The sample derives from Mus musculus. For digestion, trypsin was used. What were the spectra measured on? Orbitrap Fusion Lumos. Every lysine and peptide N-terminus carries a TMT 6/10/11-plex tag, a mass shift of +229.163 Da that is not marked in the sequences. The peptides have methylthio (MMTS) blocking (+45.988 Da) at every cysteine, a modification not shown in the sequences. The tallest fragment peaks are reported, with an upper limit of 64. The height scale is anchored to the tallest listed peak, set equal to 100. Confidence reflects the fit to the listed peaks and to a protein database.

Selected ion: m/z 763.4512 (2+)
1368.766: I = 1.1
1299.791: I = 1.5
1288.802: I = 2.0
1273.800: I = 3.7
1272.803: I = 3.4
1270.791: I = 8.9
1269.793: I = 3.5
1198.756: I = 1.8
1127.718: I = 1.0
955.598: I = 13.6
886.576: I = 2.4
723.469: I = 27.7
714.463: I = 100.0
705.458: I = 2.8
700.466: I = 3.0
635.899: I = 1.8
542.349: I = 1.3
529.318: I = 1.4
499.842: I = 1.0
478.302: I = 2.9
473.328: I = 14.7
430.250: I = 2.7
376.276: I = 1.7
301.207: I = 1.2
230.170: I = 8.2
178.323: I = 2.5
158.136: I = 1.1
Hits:
  AEVKS(ph)PK: high, 99%
Calculated monoisotopic mass: 1524.8885 Da; Precursor mass error: -0.4 ppm; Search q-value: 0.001; From protein: AHNAK nucleoprotein (Ahnak, E9Q616); Protein positions: 4853-4859; Taxon: Mus musculus; Observed mass: 1524.888 Da; Residues the ladder does not order: none
Annotation:
1368.766: I = 1.1 none
1299.791: I = 1.5 none
1288.802: I = 2.0 none
1273.800: I = 3.7 none
1272.803: I = 3.4 none
1270.791: I = 8.9 none
1269.793: I = 3.5 none
1198.756: I = 1.8 none
1127.718: I = 1.0 y6-98
955.598: I = 13.6 b5-98
886.576: I = 2.4 b4
723.469: I = 27.7 none
714.463: I = 100.0 parent-98^2
705.458: I = 2.8 none
700.466: I = 3.0 none
635.899: I = 1.8 none
542.349: I = 1.3 y3-98
529.318: I = 1.4 b3
499.842: I = 1.0 y5-98^2
478.302: I = 2.9 b5-98^2
473.328: I = 14.7 y2
430.250: I = 2.7 b2
376.276: I = 1.7 y1
301.207: I = 1.2 b1
230.170: I = 8.2 cleaved tag
178.323: I = 2.5 none
158.136: I = 1.1 none